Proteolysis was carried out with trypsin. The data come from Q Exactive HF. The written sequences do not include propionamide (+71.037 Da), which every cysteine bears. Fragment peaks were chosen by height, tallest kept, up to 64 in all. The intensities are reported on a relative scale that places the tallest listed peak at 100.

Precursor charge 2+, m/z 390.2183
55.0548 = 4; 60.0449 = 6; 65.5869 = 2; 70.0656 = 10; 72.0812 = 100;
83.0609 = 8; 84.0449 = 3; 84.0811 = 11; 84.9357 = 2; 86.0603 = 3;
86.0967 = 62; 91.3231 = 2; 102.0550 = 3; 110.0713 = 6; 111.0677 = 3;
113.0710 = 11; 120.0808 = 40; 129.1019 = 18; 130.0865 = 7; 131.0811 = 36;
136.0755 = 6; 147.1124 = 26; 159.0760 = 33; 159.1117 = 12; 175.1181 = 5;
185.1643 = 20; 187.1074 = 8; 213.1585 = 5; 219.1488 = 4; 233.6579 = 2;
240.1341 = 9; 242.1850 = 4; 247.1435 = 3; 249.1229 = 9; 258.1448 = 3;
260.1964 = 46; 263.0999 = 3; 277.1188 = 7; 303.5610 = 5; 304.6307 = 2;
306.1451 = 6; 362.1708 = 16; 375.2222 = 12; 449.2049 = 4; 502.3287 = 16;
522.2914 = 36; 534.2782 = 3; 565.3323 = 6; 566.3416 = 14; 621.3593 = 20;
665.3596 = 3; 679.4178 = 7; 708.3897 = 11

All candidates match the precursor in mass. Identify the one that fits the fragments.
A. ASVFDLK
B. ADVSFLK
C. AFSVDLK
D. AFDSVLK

A, i.e. ASVFDLK.

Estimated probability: 99%
Marked peaks: y1 = 147.1124; y2 = 260.1964; y3 = 375.2222; y4 = 522.2914; y5 = 621.3593; y6 = 708.3897; b2 = 159.0760; b3 = 258.1448; y1-H2O = 129.1019; y1-NH3 = 130.0865; y2-H2O = 242.1850; b3-H2O = 240.1341; a2 = 131.0811; internal-SV-CO = 159.1117; internal-SV = 187.1074; internal-VF-CO = 219.1488; internal-VF = 247.1435; internal-FD = 263.0999; internal-VFD = 362.1708; internal-SVFD = 449.2049; imm(S) = 60.0449; imm(V) = 72.0812; imm(K-NH3) = 84.0811; imm(L/I) = 86.0967; imm(F) = 120.0808